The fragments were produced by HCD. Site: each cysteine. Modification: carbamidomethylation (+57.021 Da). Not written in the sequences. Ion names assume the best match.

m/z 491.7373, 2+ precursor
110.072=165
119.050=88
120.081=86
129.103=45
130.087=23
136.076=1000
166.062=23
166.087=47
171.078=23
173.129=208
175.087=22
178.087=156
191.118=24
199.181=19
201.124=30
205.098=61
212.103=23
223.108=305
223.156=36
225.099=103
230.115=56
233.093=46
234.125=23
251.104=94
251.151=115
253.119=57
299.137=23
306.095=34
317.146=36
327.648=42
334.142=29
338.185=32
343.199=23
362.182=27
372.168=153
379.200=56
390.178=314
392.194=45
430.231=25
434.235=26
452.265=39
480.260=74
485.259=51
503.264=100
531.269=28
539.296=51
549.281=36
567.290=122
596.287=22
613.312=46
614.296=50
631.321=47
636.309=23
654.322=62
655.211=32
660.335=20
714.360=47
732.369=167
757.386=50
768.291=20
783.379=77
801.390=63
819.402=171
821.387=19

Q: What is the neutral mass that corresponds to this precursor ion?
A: 981.460 Da [(m/z − 1.00728) × 2].

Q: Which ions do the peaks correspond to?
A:
166.087	y1
253.119	y2
390.178	y3
503.264	y4
631.321	y5
732.369	y6
819.402	y7
251.104	b2
372.168	y3-H2O
613.312	y5-H2O
614.296	y5-NH3
714.360	y6-H2O
801.390	y7-H2O
233.093	b2-H2O
334.142	b3-H2O
223.108	a2
212.103	internal TQ-H2O
223.156	internal IH-CO
225.099	internal HS
230.115	internal TQ
251.151	internal IH
299.137	internal STQ-H2O
317.146	internal STQ
338.185	internal IHS
343.199	internal TQI
430.231	internal STQI
480.260	internal TQIH
110.072	Imm-H
120.081	Imm-F
136.076	Imm-Y

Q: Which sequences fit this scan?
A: YSTQIHSF
Reliability: confident

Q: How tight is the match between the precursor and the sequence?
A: Theoretical m/z 491.7351; mass error +4.5 ppm.

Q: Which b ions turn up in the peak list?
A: b2.

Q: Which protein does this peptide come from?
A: Class A basic helix-loop-helix protein 15 (BHLHA15, Q7RTS1), residues 178 to 185.